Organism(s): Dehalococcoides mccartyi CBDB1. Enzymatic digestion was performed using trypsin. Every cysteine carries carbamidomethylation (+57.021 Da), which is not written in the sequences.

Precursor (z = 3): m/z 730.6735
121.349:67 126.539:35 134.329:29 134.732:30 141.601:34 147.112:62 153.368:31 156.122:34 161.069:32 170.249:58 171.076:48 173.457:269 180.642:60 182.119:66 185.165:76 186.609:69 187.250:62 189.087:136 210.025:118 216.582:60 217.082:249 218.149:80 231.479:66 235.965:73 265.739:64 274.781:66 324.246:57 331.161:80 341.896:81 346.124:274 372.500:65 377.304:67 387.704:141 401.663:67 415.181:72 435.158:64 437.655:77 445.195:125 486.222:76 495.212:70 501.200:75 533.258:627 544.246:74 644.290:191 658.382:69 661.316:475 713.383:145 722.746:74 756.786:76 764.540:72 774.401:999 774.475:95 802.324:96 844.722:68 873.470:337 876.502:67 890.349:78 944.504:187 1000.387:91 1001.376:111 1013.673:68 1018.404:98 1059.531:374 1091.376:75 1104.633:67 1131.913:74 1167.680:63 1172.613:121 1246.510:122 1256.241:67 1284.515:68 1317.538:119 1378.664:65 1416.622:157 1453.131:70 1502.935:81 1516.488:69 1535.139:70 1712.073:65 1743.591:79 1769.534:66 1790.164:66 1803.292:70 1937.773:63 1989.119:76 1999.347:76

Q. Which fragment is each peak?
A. 147.112 y1 +K | 218.149 y2 +A | 533.258 y5 +GEE | 661.316 y6 +Q | 331.161 y6²⁺ | 774.401 y7 +I | 387.704 y7²⁺ | 873.470 y8 +V | 944.504 y9 +A | 1059.531 y10 +D | 1172.613 y11 +L | 217.082 b2 +SE | 346.124 b3 +E | 445.195 b4 +V | 1018.404 b10 | 1246.510 b12 +LD | 1317.538 b13 +A | 1416.622 b14 +V | 644.290 y6-NH3 | 1000.387 b10-H2O | 1001.376 b10-NH3 | 189.087 a2 | 415.181 internal EEVG

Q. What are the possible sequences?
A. SEEVGDNTGELDAVIQGEEAK
Confidence: 0.99

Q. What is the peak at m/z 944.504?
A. m/z 944.504 is labelled y9, which refers to the last 9 residues (AVIQGEEAK), charge 1+.

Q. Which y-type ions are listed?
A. y1, y2, y5, y6, y7, y8, y9, y10 and y11.